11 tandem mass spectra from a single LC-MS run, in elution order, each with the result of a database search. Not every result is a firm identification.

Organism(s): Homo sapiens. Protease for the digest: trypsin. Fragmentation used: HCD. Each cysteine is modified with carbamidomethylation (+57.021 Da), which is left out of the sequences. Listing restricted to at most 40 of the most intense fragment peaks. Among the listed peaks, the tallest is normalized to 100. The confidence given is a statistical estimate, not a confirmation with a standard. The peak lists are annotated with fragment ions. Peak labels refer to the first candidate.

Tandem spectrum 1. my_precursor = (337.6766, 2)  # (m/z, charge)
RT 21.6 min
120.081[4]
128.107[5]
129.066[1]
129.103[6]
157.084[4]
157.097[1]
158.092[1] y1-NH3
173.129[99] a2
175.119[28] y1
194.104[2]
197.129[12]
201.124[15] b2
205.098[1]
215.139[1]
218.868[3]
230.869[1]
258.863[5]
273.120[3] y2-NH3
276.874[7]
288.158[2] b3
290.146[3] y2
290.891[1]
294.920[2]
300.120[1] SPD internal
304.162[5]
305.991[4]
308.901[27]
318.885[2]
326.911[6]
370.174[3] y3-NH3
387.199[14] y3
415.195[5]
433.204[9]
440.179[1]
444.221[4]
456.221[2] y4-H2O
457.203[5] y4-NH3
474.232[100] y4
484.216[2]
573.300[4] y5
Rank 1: TVSPDR
How sure: almost certain
Alternative assignments: none in contention
Chemical formula: C27H47N9O11

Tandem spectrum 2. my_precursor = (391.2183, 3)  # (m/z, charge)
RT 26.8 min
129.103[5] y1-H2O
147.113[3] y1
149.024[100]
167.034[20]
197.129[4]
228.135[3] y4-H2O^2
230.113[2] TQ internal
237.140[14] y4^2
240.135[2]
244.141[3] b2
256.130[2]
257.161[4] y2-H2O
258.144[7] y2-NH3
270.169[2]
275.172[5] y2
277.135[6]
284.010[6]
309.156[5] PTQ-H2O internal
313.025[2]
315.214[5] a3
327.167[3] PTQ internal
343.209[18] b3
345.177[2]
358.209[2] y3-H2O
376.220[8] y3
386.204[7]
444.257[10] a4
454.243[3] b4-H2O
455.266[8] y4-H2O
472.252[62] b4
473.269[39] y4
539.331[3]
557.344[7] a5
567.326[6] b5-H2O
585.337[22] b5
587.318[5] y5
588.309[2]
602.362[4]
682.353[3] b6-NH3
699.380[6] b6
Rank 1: RSVELNPTQK
How sure: almost certain
Alternative assignments: none in contention
Chemical formula: C49H86N16O17

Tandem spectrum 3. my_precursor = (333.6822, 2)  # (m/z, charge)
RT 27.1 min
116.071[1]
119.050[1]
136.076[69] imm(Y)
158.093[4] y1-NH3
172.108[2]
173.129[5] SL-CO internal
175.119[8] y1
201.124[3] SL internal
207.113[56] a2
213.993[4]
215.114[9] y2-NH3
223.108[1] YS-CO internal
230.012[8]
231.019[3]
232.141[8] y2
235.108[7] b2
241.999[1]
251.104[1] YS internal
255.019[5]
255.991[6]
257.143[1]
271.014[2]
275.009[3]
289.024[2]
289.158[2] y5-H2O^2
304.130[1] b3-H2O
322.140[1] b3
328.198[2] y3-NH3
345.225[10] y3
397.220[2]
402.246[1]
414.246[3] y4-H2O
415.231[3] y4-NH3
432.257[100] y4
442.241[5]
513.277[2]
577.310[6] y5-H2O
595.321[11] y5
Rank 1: AYSLGR
How sure: highly likely
Alternative assignments: AYSIGR [less likely]
Chemical formula: C29H47N9O9

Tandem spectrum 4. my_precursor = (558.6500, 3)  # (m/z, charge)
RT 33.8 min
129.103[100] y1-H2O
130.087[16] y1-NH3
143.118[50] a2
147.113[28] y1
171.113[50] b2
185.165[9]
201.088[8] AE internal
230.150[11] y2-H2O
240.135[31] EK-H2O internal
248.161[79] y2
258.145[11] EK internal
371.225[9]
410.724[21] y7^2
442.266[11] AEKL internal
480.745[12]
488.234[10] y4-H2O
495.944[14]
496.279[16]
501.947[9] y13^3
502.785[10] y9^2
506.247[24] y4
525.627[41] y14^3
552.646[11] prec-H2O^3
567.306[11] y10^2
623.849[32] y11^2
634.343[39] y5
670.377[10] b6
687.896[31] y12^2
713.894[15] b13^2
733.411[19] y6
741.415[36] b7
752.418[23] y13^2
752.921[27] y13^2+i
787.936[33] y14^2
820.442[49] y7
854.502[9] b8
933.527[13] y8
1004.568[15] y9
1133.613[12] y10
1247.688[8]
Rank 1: VAEKLEALSVKEETK
How sure: almost certain
Alternative assignments: none in contention
Chemical formula: C73H128N18O26

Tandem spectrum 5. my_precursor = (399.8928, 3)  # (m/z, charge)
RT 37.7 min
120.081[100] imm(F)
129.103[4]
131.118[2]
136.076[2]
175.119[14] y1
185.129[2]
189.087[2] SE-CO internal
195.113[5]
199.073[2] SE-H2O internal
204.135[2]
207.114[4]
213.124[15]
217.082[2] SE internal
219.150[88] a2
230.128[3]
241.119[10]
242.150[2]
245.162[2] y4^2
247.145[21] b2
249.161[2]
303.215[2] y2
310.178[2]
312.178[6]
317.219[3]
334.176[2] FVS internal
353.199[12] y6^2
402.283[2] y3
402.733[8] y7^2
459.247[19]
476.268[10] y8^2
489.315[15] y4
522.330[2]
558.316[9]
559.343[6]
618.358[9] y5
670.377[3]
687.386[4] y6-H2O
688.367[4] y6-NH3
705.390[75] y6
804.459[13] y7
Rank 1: FVFVSESVKR
How sure: almost certain
Alternative assignments: none in contention
Chemical formula: C56H88N14O15

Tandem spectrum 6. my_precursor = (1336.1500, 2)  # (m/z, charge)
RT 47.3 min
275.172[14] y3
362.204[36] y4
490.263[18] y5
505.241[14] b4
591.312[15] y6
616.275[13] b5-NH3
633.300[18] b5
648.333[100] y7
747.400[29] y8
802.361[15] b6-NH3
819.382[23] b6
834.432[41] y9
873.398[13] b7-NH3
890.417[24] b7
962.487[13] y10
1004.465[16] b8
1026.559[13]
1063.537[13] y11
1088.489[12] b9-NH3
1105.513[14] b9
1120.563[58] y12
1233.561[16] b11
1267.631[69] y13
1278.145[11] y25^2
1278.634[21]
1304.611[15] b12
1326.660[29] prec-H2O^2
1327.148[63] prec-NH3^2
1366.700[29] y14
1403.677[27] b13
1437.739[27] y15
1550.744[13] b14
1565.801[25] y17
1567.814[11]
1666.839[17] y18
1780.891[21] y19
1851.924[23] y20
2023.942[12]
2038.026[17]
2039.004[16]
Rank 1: DKNFQWANTGAAVFGTQSVGTQSAGK isolated at M+1
How sure: highly likely
Alternative assignments: none in contention
Chemical formula: C116H176N34O39

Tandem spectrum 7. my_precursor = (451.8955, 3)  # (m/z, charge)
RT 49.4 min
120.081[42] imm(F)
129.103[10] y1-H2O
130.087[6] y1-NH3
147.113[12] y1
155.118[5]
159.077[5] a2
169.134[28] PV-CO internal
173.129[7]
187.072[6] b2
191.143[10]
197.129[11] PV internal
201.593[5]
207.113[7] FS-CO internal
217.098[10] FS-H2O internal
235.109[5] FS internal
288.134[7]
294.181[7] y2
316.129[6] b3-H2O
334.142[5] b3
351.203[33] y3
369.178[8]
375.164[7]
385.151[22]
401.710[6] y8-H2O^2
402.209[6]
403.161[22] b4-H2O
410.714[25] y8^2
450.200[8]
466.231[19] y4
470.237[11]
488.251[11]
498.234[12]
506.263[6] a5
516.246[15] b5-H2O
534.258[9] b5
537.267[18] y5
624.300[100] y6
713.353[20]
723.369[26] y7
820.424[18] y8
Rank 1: EGFSIPVSADGFK
How sure: almost certain
Alternative assignments: none in contention
Chemical formula: C62H92N14O20

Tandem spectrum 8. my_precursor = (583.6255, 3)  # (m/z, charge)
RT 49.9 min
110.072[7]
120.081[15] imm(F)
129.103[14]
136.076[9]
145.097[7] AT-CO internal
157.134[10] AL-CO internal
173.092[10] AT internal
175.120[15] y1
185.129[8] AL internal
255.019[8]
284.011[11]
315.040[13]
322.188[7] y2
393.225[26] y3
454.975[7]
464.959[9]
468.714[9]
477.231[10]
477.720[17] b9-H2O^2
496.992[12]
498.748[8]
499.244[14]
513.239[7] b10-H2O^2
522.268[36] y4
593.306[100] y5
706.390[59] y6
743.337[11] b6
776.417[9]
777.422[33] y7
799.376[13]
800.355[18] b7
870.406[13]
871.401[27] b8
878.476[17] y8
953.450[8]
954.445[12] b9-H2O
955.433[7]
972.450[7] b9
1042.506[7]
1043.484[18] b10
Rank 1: N[+0.9840]RLENDGATALAEAFR
How sure: more likely than not
Alternative assignments: NRLEN[+0.9840]DGATALAEAFR [less likely]

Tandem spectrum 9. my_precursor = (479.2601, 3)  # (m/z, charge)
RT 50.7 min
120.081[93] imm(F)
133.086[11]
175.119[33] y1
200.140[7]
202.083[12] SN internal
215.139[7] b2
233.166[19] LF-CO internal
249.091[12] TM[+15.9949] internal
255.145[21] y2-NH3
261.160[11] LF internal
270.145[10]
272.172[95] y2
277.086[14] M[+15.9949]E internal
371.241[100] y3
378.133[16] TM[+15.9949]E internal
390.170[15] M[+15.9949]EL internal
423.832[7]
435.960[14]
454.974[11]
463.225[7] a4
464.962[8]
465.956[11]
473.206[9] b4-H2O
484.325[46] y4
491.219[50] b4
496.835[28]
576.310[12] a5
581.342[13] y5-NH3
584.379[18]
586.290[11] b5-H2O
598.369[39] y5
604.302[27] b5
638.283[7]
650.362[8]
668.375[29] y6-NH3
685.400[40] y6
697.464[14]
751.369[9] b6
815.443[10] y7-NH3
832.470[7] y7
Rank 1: ITM[+15.9949]ELFSNIVPR
How sure: almost certain
Alternative assignments: none in contention
Chemical formula: C64H106N16O19S

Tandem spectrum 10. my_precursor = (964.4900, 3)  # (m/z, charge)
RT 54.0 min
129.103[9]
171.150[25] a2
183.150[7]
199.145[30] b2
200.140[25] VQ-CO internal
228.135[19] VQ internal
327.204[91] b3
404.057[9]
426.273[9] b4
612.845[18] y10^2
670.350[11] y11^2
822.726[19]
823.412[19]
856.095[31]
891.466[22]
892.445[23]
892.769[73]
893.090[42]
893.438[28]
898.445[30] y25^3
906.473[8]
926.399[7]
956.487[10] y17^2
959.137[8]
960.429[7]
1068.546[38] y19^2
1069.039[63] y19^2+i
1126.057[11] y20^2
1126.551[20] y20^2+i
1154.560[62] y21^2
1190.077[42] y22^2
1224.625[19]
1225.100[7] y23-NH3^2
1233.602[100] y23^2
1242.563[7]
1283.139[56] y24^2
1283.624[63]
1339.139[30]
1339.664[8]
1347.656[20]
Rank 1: VVQVSAGDSHTAALTDDGRVFLWGSFR
How sure: highly likely
Alternative assignments: none in contention
Chemical formula: C128H195N37O40

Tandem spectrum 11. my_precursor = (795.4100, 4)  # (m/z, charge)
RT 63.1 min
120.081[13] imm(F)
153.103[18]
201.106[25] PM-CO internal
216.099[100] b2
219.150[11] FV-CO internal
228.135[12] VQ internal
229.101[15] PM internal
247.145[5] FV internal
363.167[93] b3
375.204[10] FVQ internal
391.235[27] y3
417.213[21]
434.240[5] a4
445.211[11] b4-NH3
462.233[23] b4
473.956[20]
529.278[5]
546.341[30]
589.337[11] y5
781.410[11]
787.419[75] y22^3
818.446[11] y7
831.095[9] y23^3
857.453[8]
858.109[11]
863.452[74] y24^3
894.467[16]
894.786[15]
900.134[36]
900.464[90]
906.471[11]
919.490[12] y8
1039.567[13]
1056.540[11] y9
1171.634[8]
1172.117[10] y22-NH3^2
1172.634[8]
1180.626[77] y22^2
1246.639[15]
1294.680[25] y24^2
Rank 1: TNFVQPMPGEGLRPSLPTQAHTTQPTPFK isolated at M+1
How sure: highly likely
Alternative assignments: none in contention
Chemical formula: C142H221N39O42S